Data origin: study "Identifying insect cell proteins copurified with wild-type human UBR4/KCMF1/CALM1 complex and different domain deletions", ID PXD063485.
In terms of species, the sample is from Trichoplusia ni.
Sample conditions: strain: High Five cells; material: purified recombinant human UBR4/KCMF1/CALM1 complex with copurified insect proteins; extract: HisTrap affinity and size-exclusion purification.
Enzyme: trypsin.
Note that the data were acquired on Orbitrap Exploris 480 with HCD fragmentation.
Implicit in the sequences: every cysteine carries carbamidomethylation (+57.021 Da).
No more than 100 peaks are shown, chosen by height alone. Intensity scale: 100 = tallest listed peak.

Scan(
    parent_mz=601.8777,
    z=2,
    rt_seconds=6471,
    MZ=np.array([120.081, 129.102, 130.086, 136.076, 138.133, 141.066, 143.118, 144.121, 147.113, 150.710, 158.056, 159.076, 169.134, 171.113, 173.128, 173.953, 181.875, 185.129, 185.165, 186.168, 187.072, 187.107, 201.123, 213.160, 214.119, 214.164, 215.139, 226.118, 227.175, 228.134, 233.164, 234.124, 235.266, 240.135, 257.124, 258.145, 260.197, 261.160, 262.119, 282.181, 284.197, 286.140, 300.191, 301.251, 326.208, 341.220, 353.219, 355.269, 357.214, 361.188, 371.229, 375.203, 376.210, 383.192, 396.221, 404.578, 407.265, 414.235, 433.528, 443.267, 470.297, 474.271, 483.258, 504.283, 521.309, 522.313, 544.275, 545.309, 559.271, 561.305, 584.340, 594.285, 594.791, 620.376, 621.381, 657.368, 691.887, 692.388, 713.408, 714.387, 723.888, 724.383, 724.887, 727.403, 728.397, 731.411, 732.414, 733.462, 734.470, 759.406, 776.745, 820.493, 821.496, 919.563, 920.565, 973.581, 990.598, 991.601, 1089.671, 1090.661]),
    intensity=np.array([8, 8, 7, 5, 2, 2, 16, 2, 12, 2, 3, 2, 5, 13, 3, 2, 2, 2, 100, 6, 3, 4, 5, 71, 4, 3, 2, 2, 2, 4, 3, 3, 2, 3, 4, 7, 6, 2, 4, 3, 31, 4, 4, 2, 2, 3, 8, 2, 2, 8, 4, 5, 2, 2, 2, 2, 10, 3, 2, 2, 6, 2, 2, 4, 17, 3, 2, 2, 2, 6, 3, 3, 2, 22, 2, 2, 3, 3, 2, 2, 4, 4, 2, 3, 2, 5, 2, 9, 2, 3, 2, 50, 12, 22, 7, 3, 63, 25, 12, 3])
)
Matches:
  IVAVSIVNFLK (0.99)
Chemical formula: C58H99N13O14
Mass error: -2.2 ppm
Matched intensity: 82%
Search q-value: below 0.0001
Protein match: Small glutamine-rich tetratricopeptide repeat-containing protein alpha-like (LOC113499301, A0A7E5W4H2)
Residues: 6-16
Neutral mass: 1201.741 Da
Fragment ions: 147.113 is y1 | 260.197 is y2 | 407.265 is y3 | 521.309 is y4 | 620.376 is y5 | 733.462 is y6 | 820.493 is y7 | 919.563 is y8 | 990.598 is y9 | 1089.671 is y10 | 213.160 is b2 | 284.197 is b3 | 470.297 is b5 | 129.102 is y1-H2O | 130.086 is y1-NH3 | 504.283 is y4-NH3 | 185.165 is a2 | 143.118 is int. VA-CO | 171.113 is int. VA | 173.128 is int. SI-CO | 187.107 is int. VS | 201.123 is int. SI | 214.119 is int. VN | 233.164 is int. FL-CO | 234.124 is int. NF-CO | 240.135 is int. AVS-H2O | 258.145 is int. AVS | 261.160 is int. FL | 262.119 is int. NF | 282.181 is int. VSI-H2O | 300.191 is int. VSI | 357.214 is int. VAVS | 361.188 is int. VNF | 371.229 is int. AVSI | 375.203 is int. NFL | 414.235 is int. SIVN | 474.271 is int. IVNF | 120.081 is imm. F | 144.121 is int. VA-CO M+1 | 186.168 is a2 M+1 | 214.164 is b2 M+1 | 376.210 is int. NFL M+1 | 522.313 is y4 M+1 | 621.381 is y5 M+1 | 734.470 is y6 M+1 | 821.496 is y7 M+1 | 920.565 is y8 M+1 | 991.601 is y9 M+1